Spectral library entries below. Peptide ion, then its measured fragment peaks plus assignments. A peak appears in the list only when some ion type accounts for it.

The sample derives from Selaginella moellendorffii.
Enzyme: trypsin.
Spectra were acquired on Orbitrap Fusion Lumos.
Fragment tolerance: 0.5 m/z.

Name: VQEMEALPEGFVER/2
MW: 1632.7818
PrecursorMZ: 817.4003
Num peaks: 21
607.50 34 y5
617.43 28 b5
688.50 90 b6
736.54 45 y6
773.58 58 a7
783.61 44 b7-H2O
784.60 48 b7-NH3
801.59 433 b7
802.63 108 b7 isotope
833.64 999 y7
834.59 260 y7 isotope
946.74 192 y8
947.70 56 y8 isotope
1017.77 145 y9
1018.80 46 y9 isotope
1146.82 88 y10
1147.89 34 y10 isotope
1231.84 42 b11
1277.87 70 y11
1406.95 79 y12
1407.99 35 y12 isotope
Certainty: 99%

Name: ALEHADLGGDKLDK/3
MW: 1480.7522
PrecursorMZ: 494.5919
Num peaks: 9
185.20 90 b2
366.90 104 y7 2+ or b7-H2O 2+
423.57 675 y8 2+
471.35 300 y13 3+
585.12 593 y11 2+
637.45 430 b6
638.50 114 b6 isotope
649.67 999 y12 2+
668.69 795 b13 2+
Certainty: 99%

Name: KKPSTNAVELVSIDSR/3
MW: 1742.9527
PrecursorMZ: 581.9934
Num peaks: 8
262.27 356 y2
413.87 289 b8 2+
490.27 445 y4
534.78 902 b10 2+
559.29 293 y5-H2O
577.38 561 y5
727.52 300 b7
742.09 999 b14 2+
Certainty: 99%

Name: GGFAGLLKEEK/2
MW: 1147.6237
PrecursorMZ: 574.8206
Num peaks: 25
262.20 143 b3
276.25 209 y2
387.30 118 y3-H2O
405.35 100 y3
444.55 350 y8 2+
503.45 154 b6
518.07 381 y9 2+
533.48 281 y4
546.66 143 y10 2+
565.72 638 parent-H2O 2+
588.53 91 a7
616.52 134 b7
646.54 400 y5
647.49 147 y5 isotope
744.66 89 b8
759.63 217 y6
760.62 94 y6 isotope
816.63 974 y7
817.60 442 y7 isotope
873.67 999 b9
874.69 367 b9 isotope
887.68 331 y8
888.71 153 y8 isotope
1002.76 473 b10
1003.72 211 b10 isotope
Certainty: 99%

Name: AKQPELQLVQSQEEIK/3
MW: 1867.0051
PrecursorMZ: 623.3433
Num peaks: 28
455.06 126 b8 2+
481.05 78 y8 2+
495.64 95 b9-H2O 2+
504.63 482 b9 2+
518.41 66 y4
554.52 32 b5
568.63 271 b10 2+
612.01 151 b11 2+
646.51 76 y5
647.45 29 y5 isotope
658.19 33 y11 2+
667.55 88 b6
733.54 306 y6
734.59 121 y6 isotope
795.66 74 b7
796.65 46 b7 isotope
805.30 112 b14 2+
835.36 99 y14 2+
844.63 99 y7-NH3
845.71 45 y7-NH3 isotope
861.70 999 y7 or b15 2+
908.74 123 b8
909.76 60 b8 isotope
960.76 102 y8
961.78 54 y8 isotope
1007.78 97 b9
1008.78 54 b9 isotope
1073.80 30 y9
Certainty: 99%

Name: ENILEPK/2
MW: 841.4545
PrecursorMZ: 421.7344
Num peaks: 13
244.21 232 b2 or y2
329.36 35 a3
339.20 229 b3-H2O
357.30 39 b3
373.37 483 y3
374.30 113 y3 isotope
412.88 999 parent-H2O 2+
452.36 356 b4-H2O
486.41 176 y4
487.42 63 y4 isotope
581.50 245 y5-H2O or b5-H2O
599.50 91 y5
600.48 40 y5 isotope
Certainty: 95%